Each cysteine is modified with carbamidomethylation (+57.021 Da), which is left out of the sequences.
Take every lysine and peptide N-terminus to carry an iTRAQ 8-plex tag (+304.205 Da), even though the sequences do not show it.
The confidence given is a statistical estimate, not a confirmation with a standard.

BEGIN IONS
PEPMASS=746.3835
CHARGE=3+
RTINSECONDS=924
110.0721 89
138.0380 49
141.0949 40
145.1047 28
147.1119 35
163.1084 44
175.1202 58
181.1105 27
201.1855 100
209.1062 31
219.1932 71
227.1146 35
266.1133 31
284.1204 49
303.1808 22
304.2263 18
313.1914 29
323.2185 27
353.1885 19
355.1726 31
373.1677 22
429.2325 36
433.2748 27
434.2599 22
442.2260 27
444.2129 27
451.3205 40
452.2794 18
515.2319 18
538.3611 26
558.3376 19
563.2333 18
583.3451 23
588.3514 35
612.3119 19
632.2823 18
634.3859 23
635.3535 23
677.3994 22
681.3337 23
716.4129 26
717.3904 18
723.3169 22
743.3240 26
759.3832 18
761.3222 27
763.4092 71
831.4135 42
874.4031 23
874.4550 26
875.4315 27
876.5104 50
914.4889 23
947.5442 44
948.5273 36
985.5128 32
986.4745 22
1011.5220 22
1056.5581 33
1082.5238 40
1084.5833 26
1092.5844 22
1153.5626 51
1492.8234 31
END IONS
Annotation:
| m/z | ion |
|---|---|
| 110.0721 | immonium H |
| 175.1202 | y(1) |
| 303.1808 | y(2) |
| 434.2599 | b(1) |
| 634.3859 | b(3) |
| 681.3337 | y(12)(2+) |
| 743.3240 | y(6)-H2O |
| 763.4092 | b(4) |
| 876.5104 | b(5) |
| 947.5442 | b(6) |
| 1082.5238 | y(9) |
| 1084.5833 | b(7) |
| 1153.5626 | y(10) |
Plausible peptides:
#1 ESLEIAHAAHLEAEEQR	0.99
Modified residues: only the fixed ones
Backbone bonds with an ion: 9 of 16
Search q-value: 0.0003
Measured neutral mass: 2236.129 Da
Order not shown by the fragments: S2-L3, A9-E15

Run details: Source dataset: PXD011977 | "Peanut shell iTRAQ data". Origin (species): Arachis hypogaea. Sample conditions: run type: fraction series; material: shell; extract: high-pH reversed-phase peptide fraction; itraq channels: mixed treatment conditions. Digestion of the proteins employed trypsin. The instrument was TripleTOF 5600.